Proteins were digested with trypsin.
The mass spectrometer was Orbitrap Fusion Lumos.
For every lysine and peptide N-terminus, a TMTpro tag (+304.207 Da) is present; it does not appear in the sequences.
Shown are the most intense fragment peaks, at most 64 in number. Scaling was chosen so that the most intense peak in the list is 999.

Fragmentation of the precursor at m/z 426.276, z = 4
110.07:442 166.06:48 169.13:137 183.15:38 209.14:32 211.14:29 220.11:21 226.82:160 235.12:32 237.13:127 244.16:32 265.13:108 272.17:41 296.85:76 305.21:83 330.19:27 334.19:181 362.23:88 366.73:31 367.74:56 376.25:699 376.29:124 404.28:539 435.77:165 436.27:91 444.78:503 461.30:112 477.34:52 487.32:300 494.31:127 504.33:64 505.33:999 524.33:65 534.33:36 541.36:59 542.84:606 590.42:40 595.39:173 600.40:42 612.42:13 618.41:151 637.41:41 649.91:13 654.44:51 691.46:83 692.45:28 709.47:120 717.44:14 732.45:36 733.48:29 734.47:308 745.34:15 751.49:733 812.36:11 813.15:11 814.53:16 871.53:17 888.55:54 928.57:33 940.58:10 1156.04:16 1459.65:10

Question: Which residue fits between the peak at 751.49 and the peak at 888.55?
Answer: A difference of 137.06 is observed; it matches histidine (H), residue mass 137.06.

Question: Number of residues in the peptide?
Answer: A total of 12 residues.

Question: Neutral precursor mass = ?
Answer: First m/z − 1.00728, then × 4: 1701.075 Da.

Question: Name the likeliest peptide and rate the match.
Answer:
1) VTIPVHPIIRPR 0.99

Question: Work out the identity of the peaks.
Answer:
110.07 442 imm(H)
166.06 48 unknown
169.13 137 unknown
183.15 38 internal-IP-CO
209.14 32 internal-VH-CO
211.14 29 internal-IP
220.11 21 unknown
226.82 160 unknown
235.12 32 internal-HP
237.13 127 internal-VH
244.16 32 unknown
265.13 108 unknown
272.17 41 y2
296.85 76 y7+++
305.21 83 tag ion
330.19 27 unknown
334.19 181 internal-PVH
362.23 88 y9+++
366.73 31 unknown
367.74 56 y6-NH3++
376.25 699 y6++
376.29 124 a1
404.28 539 b1
435.77 165 unknown
436.27 91 y7-NH3++
444.78 503 y7++
461.30 112 unknown
477.34 52 a2
487.32 300 b2-H2O
494.31 127 y8++
504.33 64 unknown
505.33 999 b2
524.33 65 y4-NH3
534.33 36 y9-NH3++
541.36 59 y4
542.84 606 y9++
590.42 40 a3
595.39 173 unknown
600.40 42 b3-H2O
612.42 13 unknown
618.41 151 b3
637.41 41 y5-NH3
649.91 13 y11++
654.44 51 y5
691.46 83 unknown
692.45 28 unknown
709.47 120 unknown
717.44 14 unknown
732.45 36 unknown
733.48 29 unknown
734.47 308 y6-NH3
745.34 15 unknown
751.49 733 y6
812.36 11 unknown
813.15 11 unknown
814.53 16 b5
871.53 17 y7-NH3
888.55 54 y7
928.57 33 unknown
940.58 10 unknown
1156.04 16 unknown
1459.65 10 unknown

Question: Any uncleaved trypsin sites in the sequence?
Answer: None present.